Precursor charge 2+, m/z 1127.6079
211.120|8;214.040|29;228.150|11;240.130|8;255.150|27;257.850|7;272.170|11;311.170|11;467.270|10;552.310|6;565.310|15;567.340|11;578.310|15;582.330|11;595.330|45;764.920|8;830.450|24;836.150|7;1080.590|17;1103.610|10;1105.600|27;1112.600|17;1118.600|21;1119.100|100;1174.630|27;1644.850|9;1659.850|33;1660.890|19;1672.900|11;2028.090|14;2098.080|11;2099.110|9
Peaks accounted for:
y2	272.170
y6	582.330
y12	1080.590
y19	1659.850
y19(2+)	830.450
y24	2098.080
b2	228.150
b5	467.270
b6	595.330
b12	1103.610
b12(2+)	552.310
b13	1174.630
b17(2+)	764.920
b19	1672.900
y2-NH3	255.150
y6-NH3	565.310
b2-NH3	211.120
b6-NH3	578.310
a6	567.340
precursor-H2O(2+)	1118.600
precursor-NH3(2+)	1119.100
APAA internal	311.170
Proposed peptide: RAPAAQPPATAAAPSAVGSPAAAPR, 0.90
Mods: none | Calculated monoisotopic mass: 2253.1978 Da | Precursor error: +1.5 ppm | Matched intensity: 75% | Bond coverage: 9 of 24 | Neutral mass: 2253.201 Da | Residues the ladder does not order: P3-A5, P7-A12, P14-V17, G18-S19, P20-A23, P24-R25

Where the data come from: The origin of the sample is Rattus norvegicus. The study compares the hepatotoxicity of 3-n-butylphthalide and its major metabolites in primary human and rat hepatocytes, and maps covalent protein adducts formed by the reactive metabolite 3-OH-NBP. It also tests whether glutathione or N-acetylcysteine reduces these adducts. The single deposited run appears to be a control sample from rat hepatocytes. Proteolytic enzyme: trypsin. Recorded on Q Exactive HF-X.